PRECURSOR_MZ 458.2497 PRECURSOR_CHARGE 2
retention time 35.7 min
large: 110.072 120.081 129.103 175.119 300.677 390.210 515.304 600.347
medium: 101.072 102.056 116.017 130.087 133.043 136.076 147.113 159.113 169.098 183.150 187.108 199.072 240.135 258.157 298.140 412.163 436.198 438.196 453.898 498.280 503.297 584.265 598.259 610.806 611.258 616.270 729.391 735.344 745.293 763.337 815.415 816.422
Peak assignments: 102.056 = Imm-E | 159.113 = a2 | 169.098 = b2-H2O | 175.119 = y1 | 187.108 = b2 | 298.140 = b3-H2O | 300.677 = y6^2 | 390.210 = y4 | 503.297 = y5 | 600.347 = y6 | 729.391 = y7 | 816.422 = y8
Suggested sequence: VSEPISAGR - very strong, 99%
Mods: none
Chemical formula: C38H66N12O14
Monoisotopic mass: 914.4821 Da
Backbone bonds with an ion: 6 of 8
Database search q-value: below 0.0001
Precursor neutral mass: 914.485 Da
Order taken from the database: S6-G8

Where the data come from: The specimen is from Mus musculus. Recorded for this sample: genotype: wild type; health: healthy. Peptides were produced with trypsin as the protease. MS instrument: Q Exactive HF-X | fragmentation: HCD.